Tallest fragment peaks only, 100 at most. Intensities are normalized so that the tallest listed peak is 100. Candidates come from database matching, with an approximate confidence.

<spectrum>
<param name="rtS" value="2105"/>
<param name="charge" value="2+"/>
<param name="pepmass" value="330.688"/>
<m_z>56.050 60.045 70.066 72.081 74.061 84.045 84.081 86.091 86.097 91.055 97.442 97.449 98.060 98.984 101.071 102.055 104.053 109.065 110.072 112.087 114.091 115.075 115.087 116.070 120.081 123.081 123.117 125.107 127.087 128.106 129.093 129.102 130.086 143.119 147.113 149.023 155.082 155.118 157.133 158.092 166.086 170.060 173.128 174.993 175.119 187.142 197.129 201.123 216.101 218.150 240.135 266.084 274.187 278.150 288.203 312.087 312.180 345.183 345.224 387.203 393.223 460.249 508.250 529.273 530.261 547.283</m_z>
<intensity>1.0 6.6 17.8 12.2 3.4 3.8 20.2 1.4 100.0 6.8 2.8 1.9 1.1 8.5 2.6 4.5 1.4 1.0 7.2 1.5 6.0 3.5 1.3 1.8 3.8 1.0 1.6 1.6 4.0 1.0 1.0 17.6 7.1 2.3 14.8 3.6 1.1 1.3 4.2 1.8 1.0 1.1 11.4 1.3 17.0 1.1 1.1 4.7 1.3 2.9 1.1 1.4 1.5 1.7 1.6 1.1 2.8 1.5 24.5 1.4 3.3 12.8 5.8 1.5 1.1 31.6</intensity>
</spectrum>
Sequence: LQGGSAK
ID confidence: fair
Fragment ions: imm. L/I (86.097), y6 (547.283), imm. K-NH3 (84.081), y1-H2O (129.102), y1 (147.113), y1-NH3 (130.086), imm. S (60.045), y2-NH3 (201.123), imm. Q-NH3 (84.045), y2 (218.150), imm. Q (101.071), y4-NH3 (345.183), y6-H2O (529.273), y6-NH3 (530.261)

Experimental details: The sample was obtained from Mus musculus. Conditions of this sample: material: whole brain lysate immunoprecipitate; treatment: anti-Gαo IP, GTPγS; dose: 100 µM nucleotide; extract: gel plug in-gel tryptic digest. Protein digestion was performed with trypsin. Fragment spectra were generated by HCD and measured on Q Exactive Plus.